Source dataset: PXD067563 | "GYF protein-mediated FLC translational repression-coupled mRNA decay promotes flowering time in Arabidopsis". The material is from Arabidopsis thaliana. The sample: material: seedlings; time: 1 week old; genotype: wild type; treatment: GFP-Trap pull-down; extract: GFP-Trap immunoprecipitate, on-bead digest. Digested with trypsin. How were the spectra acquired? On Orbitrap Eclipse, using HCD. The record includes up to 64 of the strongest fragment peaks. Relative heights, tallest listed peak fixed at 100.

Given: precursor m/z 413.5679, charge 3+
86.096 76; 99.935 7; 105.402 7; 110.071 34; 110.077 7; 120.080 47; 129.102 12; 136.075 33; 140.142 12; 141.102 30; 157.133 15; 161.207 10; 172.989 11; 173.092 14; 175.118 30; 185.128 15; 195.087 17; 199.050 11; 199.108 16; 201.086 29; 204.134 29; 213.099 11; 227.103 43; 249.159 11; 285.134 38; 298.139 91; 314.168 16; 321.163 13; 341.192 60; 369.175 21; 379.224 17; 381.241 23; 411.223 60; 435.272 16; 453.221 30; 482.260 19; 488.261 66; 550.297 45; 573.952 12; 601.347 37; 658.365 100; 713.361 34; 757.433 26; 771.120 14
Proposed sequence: APEALVGLFHGK
Conf.: firm
Modifications: none
Calculated mass: 1237.6819 Da
Precursor neutral mass: 1237.682 Da
Peak annotations:
204.134	y2
341.192	y3
488.261	y4
601.347	y5
658.365	y6
757.433	y7
379.224	y7 2+
298.139	b3
369.175	b4
482.260	b5
129.102	y1-H2O
141.102	a2
157.133	internal AL-CO
173.092	internal EA-CO
185.128	internal AL
195.087	internal HG
199.108	internal PE-CO
201.086	internal EA
227.103	internal PE
285.134	internal FH
314.168	internal EAL
411.223	internal PEAL
86.096	imm(L/I)
110.071	imm(H)
120.080	imm(F)